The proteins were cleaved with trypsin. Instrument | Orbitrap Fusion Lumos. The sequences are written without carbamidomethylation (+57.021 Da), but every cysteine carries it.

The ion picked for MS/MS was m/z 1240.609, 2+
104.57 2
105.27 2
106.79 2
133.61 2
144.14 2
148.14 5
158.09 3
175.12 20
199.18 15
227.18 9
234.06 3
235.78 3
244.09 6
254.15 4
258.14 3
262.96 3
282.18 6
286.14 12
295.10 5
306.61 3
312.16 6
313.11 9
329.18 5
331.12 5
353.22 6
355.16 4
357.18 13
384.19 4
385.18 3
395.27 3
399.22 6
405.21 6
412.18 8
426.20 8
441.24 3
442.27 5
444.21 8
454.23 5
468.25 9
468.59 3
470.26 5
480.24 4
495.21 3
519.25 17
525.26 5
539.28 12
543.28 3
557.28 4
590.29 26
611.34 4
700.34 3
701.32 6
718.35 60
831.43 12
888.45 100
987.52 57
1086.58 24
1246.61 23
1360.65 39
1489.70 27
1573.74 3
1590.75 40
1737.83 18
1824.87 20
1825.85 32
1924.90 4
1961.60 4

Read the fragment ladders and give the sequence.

Neutral mass 2479.203 Da (precursor m/z 1240.609, 2+).

Reading the y ions from the C-terminus, with water plus a proton (19.018) as the start:
y1 175.12: +156.10 = R
y3 405.21: +230.09 = possibly E + T, or M + V (order not shown)
y4 519.25: +114.04 = N
y5 590.29: +71.04 = A
y6 718.35: +128.06 = Q
y7 831.43: +113.08 = L/I
y8 888.45: +57.02 = G
y9 987.52: +99.07 = V
y10 1086.58: +99.06 = V
y11 1246.61: +160.03 = C(+57.02)
y12 1360.65: +114.04 = N
y13 1489.70: +129.05 = E
y14 1590.75: +101.05 = T
y15 1737.83: +147.08 = F
y16 1824.87: +87.04 = S
From the final y ion to the full peptide (MH+): 655.34 = a gap, not read here

b ladder (N-terminus first), start = proton (1.007):
b2 227.18: +226.17 = a gap consistent with L/I + L/I
b4 399.22: +172.04 = possibly D + G (order not shown)
b5 470.26: +71.04 = A
b6 557.28: +87.02 = S

The complement of y 1824.87 lies 99.07 from b 557.28: V

What the steps support is [gap 226.17][gap 172.04]ASVSFTENCVVGLQAN[gap 230.09]R; they leave the rest open. I and L are not distinguished.

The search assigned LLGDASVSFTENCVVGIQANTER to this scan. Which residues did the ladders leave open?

Gap 226.17 -> LL (226.168)
Gap 172.04 -> GD (172.048)
Gap 230.09 -> TE (230.090)
Its calculated mass is 2479.201 Da, and the precursor gives 2479.203.

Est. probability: 99%
Fragment annotation:
mz,ion
175.12,y1
405.21,y3
519.25,y4
590.29,y5
718.35,y6
831.43,y7
888.45,y8
987.52,y9
1086.58,y10
1246.61,y11
1360.65,y12
1489.70,y13
1590.75,y14
1737.83,y15
1824.87,y16
227.18,b2
399.22,b4
470.26,b5
557.28,b6
158.09,y1-NH3
700.34,y6-H2O
701.32,y6-NH3
1573.74,y14-NH3
539.28,b6-H2O
199.18,a2
244.09,int(EN)
258.14,int(ASV)
286.14,int(LGD)
331.12,int(GDAS)
357.18,int(LGDA)